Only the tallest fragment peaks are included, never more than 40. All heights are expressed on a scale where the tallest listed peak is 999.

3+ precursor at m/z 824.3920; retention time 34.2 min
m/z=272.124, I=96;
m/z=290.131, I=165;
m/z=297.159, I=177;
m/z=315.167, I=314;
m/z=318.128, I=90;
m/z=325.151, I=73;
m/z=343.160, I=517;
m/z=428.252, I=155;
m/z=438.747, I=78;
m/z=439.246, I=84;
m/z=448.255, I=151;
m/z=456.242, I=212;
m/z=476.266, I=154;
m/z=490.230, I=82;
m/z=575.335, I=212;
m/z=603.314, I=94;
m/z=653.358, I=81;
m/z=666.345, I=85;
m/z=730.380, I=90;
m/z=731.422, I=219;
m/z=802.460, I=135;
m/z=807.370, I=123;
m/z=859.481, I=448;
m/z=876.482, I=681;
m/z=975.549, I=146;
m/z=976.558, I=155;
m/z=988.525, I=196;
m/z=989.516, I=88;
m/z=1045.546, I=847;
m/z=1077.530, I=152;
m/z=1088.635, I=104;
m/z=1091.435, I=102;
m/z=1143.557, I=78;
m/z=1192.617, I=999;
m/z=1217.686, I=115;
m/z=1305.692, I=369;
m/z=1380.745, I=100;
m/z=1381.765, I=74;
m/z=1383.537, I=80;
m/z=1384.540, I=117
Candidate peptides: {"WMLDEC[+57.0215]GAQYEIVPIDFEKK": "90%"}
Theoretical neutral mass: 2470.1549 Da
Precursor mass error: -0.3 ppm
Share of listed intensity explained: 28%
Cleavages seen: 7 of 19
Organism: Myxococcus xanthus
Observed mass: 2470.154 Da
Order taken from the database: W1-M2, L3-Q9, P14-I15, D16-K20
Matched peaks:
290.13 → a2
318.13 → b2
438.75 → y7++
439.25 → y7++ iso1
666.35 → y5
730.38 → PIDFEK internal
876.48 → y7
975.55 → y8
976.56 → y8 iso1
1077.53 → y18++
1088.64 → y9
1091.44 → b9
1217.69 → y10
1380.75 → y11
1383.54 → b11
1384.54 → b11 iso1
Probably mixed in: ADGVIFGEGAGVVGLMR (2+, m/z 824.43): b4 343.16, y4 476.27, y5 575.34, b6 603.31, y7 731.42, y8 802.46, y9 859.48, y10 988.53, y11 1045.55, y12 1192.62, y13 1305.69

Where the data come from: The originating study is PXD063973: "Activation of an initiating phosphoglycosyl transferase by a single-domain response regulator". Biological source: Myxococcus xanthus DK 1622. Sample details: strain: DK1622 background; material: cells. Protein digestion was performed with trypsin. The mass spectrometer used was Orbitrap Exploris 480, with HCD as the fragmentation method.